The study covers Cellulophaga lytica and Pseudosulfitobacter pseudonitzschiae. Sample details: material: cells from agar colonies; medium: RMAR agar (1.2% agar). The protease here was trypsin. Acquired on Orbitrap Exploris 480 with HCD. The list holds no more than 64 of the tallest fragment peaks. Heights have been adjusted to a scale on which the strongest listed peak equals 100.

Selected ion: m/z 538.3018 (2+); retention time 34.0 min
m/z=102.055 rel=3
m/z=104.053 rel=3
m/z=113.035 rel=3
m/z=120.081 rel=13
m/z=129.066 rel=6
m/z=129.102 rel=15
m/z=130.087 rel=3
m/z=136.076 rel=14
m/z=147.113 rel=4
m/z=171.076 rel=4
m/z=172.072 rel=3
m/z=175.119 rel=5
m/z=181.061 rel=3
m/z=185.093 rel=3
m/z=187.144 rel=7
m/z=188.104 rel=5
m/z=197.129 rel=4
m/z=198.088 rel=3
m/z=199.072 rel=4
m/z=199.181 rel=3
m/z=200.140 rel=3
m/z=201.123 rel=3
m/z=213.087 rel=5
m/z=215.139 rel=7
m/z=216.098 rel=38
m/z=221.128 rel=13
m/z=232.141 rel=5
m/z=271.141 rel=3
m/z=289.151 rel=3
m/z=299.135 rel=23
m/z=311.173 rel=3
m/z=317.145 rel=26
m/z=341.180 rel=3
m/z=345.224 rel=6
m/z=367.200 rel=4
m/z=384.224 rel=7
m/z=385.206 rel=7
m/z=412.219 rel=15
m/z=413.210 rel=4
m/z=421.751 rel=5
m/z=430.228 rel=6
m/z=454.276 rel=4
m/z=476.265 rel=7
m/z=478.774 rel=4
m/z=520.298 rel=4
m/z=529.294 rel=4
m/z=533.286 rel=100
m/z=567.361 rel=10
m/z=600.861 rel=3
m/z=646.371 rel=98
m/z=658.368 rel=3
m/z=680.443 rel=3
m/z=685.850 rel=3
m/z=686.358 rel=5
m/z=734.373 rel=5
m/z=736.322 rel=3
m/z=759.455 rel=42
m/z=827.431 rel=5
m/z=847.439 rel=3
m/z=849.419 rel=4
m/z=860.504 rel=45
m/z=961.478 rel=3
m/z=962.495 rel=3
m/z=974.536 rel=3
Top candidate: TNTLIGMLGR
P(correct): 0.99
Other candidates: none
Chemical formula: C45H82N14O14S
Calculated mass: 1074.5856 Da
Error: +3.2 ppm
From protein: TonB-dependent receptor plug (Celly_0448, F0R9G1)
Location: 570-579
Precursor neutral mass: 1074.589 Da
Order not shown by the fragments: T1-N2
Explained peaks: y5 (533.286), y6 (646.371), y8 (860.504), y7 (759.455), b2 (216.098), b3 (317.145), b3-H2O (299.135), b4-H2O (412.219), y4 (476.265), internal TL (215.139), internal TL-CO (187.144), b4 (430.228), y3 (345.224), y1 (175.119), y2 (232.141), a2 (188.104), b8-NH3 (827.431), y8-H2O++ (421.751), internal TL-H2O (197.129), b2-NH3 (199.072), parent-H2O++ (529.294), y9-H2O++ (478.774), b2-H2O (198.088), a3 (289.151), Imm-M (104.053)